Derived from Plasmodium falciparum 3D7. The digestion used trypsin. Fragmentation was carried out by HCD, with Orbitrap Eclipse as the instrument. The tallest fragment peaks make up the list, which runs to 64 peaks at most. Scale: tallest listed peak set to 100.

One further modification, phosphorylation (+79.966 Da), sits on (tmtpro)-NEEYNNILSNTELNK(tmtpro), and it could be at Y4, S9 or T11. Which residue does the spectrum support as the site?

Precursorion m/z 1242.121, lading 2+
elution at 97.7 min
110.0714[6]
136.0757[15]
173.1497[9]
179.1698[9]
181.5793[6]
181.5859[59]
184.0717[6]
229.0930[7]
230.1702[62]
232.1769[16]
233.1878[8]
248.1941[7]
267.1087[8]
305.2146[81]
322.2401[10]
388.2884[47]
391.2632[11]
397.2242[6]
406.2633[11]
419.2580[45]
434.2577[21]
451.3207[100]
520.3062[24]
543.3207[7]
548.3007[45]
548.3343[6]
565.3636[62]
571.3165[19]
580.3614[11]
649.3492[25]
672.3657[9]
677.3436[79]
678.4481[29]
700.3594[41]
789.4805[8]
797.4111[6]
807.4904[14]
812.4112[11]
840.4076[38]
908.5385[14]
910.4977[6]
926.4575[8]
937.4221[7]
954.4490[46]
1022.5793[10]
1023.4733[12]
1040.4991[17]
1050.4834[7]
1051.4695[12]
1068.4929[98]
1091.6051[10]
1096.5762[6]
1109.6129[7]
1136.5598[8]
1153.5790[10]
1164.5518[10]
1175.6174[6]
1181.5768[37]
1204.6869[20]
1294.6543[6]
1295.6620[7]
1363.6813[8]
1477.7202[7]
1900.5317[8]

With the modification at S9, the peptide reads (tmtpro)-NEEYNNILS(ph)NTELNK(tmtpro). S9 fits y5 at 908.5385 and y6 at 1022.5793; the alternative, T11, fails to. The assignment to S9 agrees with b4 at 840.4076, b5 at 954.4490 and b6 at 1068.4929, while the assignment to Y4 does not.

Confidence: 0.99
Identified fragments: [(136.08, "immonium Y"), (229.09, "int NN"), (305.21, "whole tag"), (391.26, "a1"), (419.26, "b1"), (451.32, "y1"), (520.31, "a2"), (548.30, "b2"), (548.33, "y2-NH3"), (565.36, "y2"), (649.35, "a3"), (677.34, "b3"), (678.45, "y3"), (789.48, "y4-H2O"), (807.49, "y4"), (812.41, "a4"), (840.41, "b4"), (908.54, "y5"), (926.46, "a5"), (937.42, "b5-NH3"), (954.45, "b5"), (1022.58, "y6"), (1040.50, "a6"), (1050.48, "b6-H2O"), (1051.47, "b6-NH3"), (1068.49, "b6"), (1091.61, "y7-H3PO4"), (1153.58, "a7"), (1164.55, "b7-NH3"), (1181.58, "b7"), (1204.69, "y8-H3PO4"), (1294.65, "b8"), (1295.66, "b8 iso1"), (1363.68, "b9-H3PO4"), (1477.72, "b10-H3PO4")]